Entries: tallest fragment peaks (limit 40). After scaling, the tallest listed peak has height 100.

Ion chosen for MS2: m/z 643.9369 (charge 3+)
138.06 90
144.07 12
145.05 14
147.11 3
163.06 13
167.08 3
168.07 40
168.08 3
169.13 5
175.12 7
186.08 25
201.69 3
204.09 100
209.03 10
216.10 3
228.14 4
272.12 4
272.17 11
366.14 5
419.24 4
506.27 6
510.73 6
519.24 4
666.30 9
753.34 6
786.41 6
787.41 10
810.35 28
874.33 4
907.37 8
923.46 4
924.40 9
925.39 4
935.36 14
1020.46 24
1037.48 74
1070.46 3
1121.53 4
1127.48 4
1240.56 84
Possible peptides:
#1 IN(+892.32)GSC(+57.02)SFPR - 90%
Modified residues: an N-glycan of composition HexNAc2Hex3 on N2 and carbamidomethylation on C5 | Molecular formula: C77H124N16O39S | Calculated monoisotopic mass: 1928.7932 Da | Cleavages seen: 8 of 8
Assignments: {"HexNAc fragment": 138.06, "HexNAc fragment": 144.07, "HexNAc-2H2O": 168.07, "y1": 175.12, "HexNAc-H2O": 186.08, "HexNAc": 204.09, "b2": 228.14, "y2": 272.17, "HexHexNAc": 366.14, "y3": 419.24, "y4": 506.27, "Y0++": 519.24, "y5": 666.30, "y6": 753.34, "y7": 810.35, "y8-NH3": 907.37, "y8": 924.40, "Y0": 1037.48, "Y1": 1240.56}

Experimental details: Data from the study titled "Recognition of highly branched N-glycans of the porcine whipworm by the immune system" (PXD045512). This one is from Trichuris suis. The protein sample was treated with trypsin for digestion. These spectra were measured on Q Exactive.